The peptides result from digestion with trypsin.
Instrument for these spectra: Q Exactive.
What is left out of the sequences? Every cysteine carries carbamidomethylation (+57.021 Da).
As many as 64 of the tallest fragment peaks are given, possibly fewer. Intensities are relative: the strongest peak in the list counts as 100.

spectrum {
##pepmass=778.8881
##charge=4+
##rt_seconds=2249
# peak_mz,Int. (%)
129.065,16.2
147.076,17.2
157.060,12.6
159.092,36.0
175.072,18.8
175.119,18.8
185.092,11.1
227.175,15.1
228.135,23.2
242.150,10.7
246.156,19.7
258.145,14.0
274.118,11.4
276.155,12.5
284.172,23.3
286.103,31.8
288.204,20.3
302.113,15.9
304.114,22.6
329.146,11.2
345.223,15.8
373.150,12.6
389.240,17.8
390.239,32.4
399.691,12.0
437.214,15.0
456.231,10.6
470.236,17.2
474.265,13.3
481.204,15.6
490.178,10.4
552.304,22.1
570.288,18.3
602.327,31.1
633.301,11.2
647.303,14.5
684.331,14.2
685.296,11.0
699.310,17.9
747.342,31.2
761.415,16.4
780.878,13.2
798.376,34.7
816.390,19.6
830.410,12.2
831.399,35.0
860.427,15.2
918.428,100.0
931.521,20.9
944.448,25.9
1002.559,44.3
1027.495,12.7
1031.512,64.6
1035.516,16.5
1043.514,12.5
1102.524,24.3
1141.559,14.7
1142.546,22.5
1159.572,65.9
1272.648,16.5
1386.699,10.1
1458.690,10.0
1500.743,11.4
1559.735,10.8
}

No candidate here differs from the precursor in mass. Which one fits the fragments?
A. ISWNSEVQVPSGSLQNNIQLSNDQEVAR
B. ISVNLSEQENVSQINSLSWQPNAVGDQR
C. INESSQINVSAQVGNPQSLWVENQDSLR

The answer is A. The counts of b and y ions that match are 16 for A, 1 for B and 3 for C.

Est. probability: 0.99
Annotation:
immonium W: 159.092
y1: 175.119
int PS: 185.092
int VQ: 228.135
int LQ: 242.150
y2: 246.156
int GSL: 258.145
int SW: 274.118
int PSGS: 329.146
y3: 345.223
y4: 474.265
int PSGSLQ: 570.288
y5: 602.327
b6-H2O: 699.310
b7-H2O: 798.376
b7: 816.390
y7: 831.399
y8: 918.428
b8: 944.448
y9: 1031.512
y19^2: 1035.516
b9: 1043.514
y10-H2O: 1141.559
y10-NH3: 1142.546
y10: 1159.572
y11: 1272.648
y12: 1386.699
y13: 1500.743
Probably co-isolated: SSEADWVTDQLNQINYADHK, 3+, precursor 778.69. Ions: b2 175.072, y2 284.172, b3 304.114, y4 470.236, b5 490.178, y5 633.301, y6 747.342, y7 860.427, y9 1102.524, y12 1458.690